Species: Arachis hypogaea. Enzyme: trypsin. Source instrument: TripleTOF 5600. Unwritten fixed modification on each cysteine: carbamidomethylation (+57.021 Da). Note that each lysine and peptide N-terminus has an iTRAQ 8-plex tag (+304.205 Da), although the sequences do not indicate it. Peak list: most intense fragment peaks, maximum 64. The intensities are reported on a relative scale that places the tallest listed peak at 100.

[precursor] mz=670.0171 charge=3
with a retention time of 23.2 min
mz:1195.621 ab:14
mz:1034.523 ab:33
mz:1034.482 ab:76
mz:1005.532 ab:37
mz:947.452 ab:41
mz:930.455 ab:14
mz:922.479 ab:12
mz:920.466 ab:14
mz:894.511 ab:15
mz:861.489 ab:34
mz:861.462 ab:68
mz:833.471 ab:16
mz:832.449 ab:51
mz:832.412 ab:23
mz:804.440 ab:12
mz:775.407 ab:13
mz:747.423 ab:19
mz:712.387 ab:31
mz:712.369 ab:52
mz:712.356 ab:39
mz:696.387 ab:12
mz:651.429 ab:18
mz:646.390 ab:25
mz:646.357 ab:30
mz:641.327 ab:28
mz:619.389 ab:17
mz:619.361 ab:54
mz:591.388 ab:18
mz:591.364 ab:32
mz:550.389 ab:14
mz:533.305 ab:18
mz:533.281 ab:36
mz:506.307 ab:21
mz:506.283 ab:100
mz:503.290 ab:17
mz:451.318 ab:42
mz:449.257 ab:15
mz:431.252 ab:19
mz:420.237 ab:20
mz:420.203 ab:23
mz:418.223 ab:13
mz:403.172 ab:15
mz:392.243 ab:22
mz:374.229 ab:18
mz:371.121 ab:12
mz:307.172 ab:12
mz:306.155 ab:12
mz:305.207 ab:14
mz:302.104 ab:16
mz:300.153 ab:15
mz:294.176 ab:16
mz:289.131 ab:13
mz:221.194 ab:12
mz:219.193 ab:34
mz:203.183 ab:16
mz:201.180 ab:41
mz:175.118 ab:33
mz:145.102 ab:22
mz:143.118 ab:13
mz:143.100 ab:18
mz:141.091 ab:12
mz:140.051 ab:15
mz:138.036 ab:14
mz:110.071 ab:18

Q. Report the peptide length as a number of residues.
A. Peptide length = 17 residues.

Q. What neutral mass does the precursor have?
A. M = (m/z − 1.00728) × 3 = 2007.029 Da.

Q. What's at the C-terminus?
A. Residue: arginine (R).

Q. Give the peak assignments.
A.
175.118: y1 +R
306.155: y2 +M
420.203: y3 +N
533.281: y4 +I
646.357: y5 +I
775.407: y6 +E
832.449: y7 +G
947.452: y8 +N[+0.9840]
1034.482: y9 +S
392.243: b1 +S
449.257: b2 +G
506.283: b3 +G
619.361: b4 +I
747.423: b5 +Q
804.440: b6 +G
861.462: b7 +G
289.131: y2-NH3
403.172: y3-NH3
431.252: b2-H2O
833.471: a7
300.153: internal-GEI

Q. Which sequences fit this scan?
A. SGGIQGGISN[+0.9840]GEIINMR - confident